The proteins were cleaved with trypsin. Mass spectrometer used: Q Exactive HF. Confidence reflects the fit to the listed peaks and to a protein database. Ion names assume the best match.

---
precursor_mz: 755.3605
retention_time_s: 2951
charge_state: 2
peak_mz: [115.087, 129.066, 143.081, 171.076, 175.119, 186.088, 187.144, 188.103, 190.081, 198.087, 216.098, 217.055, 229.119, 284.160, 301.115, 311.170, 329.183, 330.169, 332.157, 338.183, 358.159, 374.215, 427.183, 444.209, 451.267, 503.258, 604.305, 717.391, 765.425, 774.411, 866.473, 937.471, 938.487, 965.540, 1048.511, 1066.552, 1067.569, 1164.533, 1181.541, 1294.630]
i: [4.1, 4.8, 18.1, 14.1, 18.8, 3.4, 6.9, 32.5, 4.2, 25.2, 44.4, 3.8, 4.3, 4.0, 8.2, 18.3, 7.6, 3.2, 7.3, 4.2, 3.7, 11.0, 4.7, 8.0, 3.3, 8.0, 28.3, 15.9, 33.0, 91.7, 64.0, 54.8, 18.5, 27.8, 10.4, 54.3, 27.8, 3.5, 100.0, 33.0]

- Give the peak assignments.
  175.119 = y1 +R, 374.215 = y3 +QA, 503.258 = y4 +E, 604.305 = y5 +T, 717.391 = y6 +L, 774.411 = y7 +G, 937.471 = y8 +Y, 1181.541 = y10 +DE, 1294.630 = y11 +I, 216.098 = b2 +NT, 329.183 = b3 +I, 444.209 = b4 +D, 1048.511 = y9-18, 198.087 = b2-18, 311.170 = b3-18, 427.183 = b4-17, 188.103 = a2, 229.119 = int ID, 330.169 = int TID, 358.159 = int IDE

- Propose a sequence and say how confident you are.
  NTIDEYGLTEQAR
Assignment confidence: confident, 99%

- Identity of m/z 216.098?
  It is b2 at m/z 216.098: the first 2 residues (NT), charge 1+.

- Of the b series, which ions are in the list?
  b2, b3 and b4.

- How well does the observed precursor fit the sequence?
  Calc. m/z 755.3626, error -2.8 ppm.

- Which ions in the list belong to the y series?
  y1, y3, y4, y5, y6, y7, y8, y10 and y11.